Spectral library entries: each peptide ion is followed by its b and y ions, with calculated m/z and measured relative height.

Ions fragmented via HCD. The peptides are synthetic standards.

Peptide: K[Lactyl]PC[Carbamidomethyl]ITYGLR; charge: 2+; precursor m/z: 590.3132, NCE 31
175.119 100 y(1)
288.203 13 y(2)
298.176 42 b(2)
336.673 6 b(5)++
345.224 37 y(3)
418.205 1 b(6)++
441.729 12 y(7)++
458.207 13 b(3)
508.288 16 y(4)
609.336 66 y(5)
672.339 2 b(5)
722.420 74 y(6)
835.402 3 b(6)

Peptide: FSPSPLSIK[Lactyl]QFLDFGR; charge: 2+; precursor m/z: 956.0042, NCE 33
175.119 28 y(1)
232.140 14 y(2)
235.108 15 b(2)
379.209 73 y(3)
494.236 26 y(4)
607.320 14 y(5)
746.912 45 y(12)++
754.388 30 y(6)
882.447 42 y(7)
1082.563 96 y(8)
1195.647 33 y(9)
1282.679 100 y(10)
1492.816 73 y(12)

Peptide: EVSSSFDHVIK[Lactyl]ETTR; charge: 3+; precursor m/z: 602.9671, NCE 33
175.119 17 y(1)
229.118 14 b(2)
276.167 5 y(2)
316.150 1 b(3)
353.690 3 y(5)++
377.214 22 y(3)
410.232 2 y(6)++
506.257 34 y(4)
528.296 30 y(8)++
585.809 17 y(9)++
637.283 1 b(6)
659.344 18 y(10)++
702.859 47 y(11)++
706.373 60 y(5)
746.376 39 y(12)++
789.892 79 y(13)++
819.457 100 y(6)
839.426 4 y(14)++
918.525 57 y(7)
1055.584 23 y(8)
1101.521 1 b(10)
1170.611 14 y(9)
1317.680 3 y(10)
1404.712 2 y(11)

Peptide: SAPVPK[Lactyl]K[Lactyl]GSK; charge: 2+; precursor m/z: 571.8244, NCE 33
147.113 2 y(1)
159.076 5 b(2)
234.145 1 y(2)
256.129 10 b(3)
291.166 1 y(3)
355.198 2 b(4)
394.729 29 y(6)++
444.263 2 y(7)++
455.256 1 b(8)++
491.282 8 y(4)
492.790 11 y(8)++
528.308 1 y(9)++
691.398 3 y(5)
788.451 100 y(6)
887.520 6 y(7)
984.572 12 y(8)

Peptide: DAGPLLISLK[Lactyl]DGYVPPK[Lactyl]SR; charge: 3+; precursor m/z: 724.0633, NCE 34
175.119 5 y(1)
187.071 2 b(2)
244.093 1 b(3)
262.151 1 y(2)
280.164 3 y(4)++
328.690 27 y(5)++
341.146 2 b(4)
454.230 5 b(5)
462.267 1 y(3)
559.320 15 y(4)
567.314 8 b(6)
656.373 100 y(5)
680.398 6 b(7)
702.380 1 y(11)++
755.441 13 y(6)
767.430 2 b(8)
880.514 2 b(9)
918.504 3 y(7)
975.526 6 y(8)
1080.630 1 b(10)
1090.553 6 y(9)
1252.678 2 b(12)
1290.669 1 y(10)
1415.742 1 b(13)

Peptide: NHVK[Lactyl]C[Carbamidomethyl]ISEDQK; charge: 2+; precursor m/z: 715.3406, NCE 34
147.113 28 y(1)
252.109 100 b(2)
275.171 20 y(2)
351.178 37 b(3)
390.198 12 y(3)
551.294 25 b(4)
606.273 19 y(5)
719.357 12 y(6)

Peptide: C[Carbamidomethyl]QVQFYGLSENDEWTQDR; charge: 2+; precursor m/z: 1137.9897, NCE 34
175.119 35 y(1)
289.096 100 b(2)
290.146 6 y(2)
388.165 48 b(3)
418.204 8 y(3)
516.224 15 b(4)
519.252 16 y(4)
663.292 5 b(5)
705.331 20 y(5)
834.374 33 y(6)
949.401 7 y(7)
1063.444 16 y(8)
1192.487 12 y(9)
1279.519 53 y(10)
1392.603 16 y(11)
1449.624 70 y(12)
1612.687 39 y(13)
1759.756 24 y(14)
1887.814 8 y(15)
1986.883 4 y(16)

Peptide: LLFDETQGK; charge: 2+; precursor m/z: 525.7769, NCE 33
147.113 7 y(1)
204.134 8 y(2)
227.175 24 b(2)
332.193 9 y(3)
339.159 1 y(6)++
412.693 3 y(7)++
433.241 15 y(4)
469.235 1 y(8)++
489.271 1 b(4)
562.283 19 y(5)
618.313 1 b(5)
677.310 32 y(6)
824.378 100 y(7)
904.441 2 b(8)
937.463 17 y(8)

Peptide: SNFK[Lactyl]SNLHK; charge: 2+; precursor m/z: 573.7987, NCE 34
147.113 23 y(1)
202.082 94 b(2)
284.172 46 y(2)
349.151 18 b(3)
397.256 11 y(3)
399.727 9 y(6)++
473.261 26 y(7)++
511.299 15 y(4)
530.283 6 y(8)++
549.267 5 b(4)
598.331 100 y(5)
636.299 2 b(5)
798.447 73 y(6)
863.426 4 b(7)
945.515 63 y(7)
1000.485 3 b(8)

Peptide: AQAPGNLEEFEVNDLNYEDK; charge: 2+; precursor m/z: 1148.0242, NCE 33
136.074 22 imm Y
147.113 18 y(1)
200.103 100 b(2)
262.140 38 y(2)
554.246 54 y(4)
668.289 35 y(5)
781.373 50 y(6)
781.384 50 b(8)
1010.443 78 y(8)
1109.511 45 y(9)
1238.554 32 y(10)
1385.622 48 y(11)
1514.665 40 y(12)
1514.676 40 b(14)